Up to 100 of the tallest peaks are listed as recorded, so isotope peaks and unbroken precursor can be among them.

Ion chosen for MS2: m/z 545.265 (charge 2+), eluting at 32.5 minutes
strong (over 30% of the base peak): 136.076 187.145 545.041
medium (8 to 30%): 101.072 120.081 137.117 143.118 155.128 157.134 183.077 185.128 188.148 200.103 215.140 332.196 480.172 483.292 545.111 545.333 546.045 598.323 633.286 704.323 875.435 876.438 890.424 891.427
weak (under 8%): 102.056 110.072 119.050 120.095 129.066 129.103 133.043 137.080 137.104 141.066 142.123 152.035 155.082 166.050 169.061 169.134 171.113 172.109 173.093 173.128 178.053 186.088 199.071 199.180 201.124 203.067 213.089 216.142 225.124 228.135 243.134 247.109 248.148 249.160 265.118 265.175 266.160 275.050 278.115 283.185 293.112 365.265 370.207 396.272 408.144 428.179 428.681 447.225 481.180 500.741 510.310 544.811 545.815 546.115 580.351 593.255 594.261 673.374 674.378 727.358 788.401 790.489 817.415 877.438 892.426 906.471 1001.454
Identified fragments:
185.128: y1 +R(+10)
370.207: y3 +AN
483.292: y4 +I
598.323: y5 +D
727.358: y6 +E
890.424: y7 +Y
200.103: b2 +AQ
1001.454: y8-NH3
500.741: y8-H2O^2+
183.077: b2-NH3
172.109: a2
408.144: internal YED
101.072: imm(Q)
102.056: imm(E)
136.076: imm(Y)
137.080: imm(Y) isotope
891.427: y7 isotope
892.426: y7 2nd isotope
Best candidate: AQYEDIANR(+10) (prob. 99%)
Modifications: a heavy SILAC label on R9 | Measured neutral mass: 1088.515 Da

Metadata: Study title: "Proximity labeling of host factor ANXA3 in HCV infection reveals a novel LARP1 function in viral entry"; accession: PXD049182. Recorded for this sample: organism: Homo sapiens; hepatitis C virus; strain: Huh7.5; material: cell lysate streptavidin pull-down; extract: biotinylated proteins, streptavidin enrichment, in-gel trypsin digest. Proteins were digested with trypsin. Tandem mass spectra were obtained on Q Exactive by means of HCD fragmentation.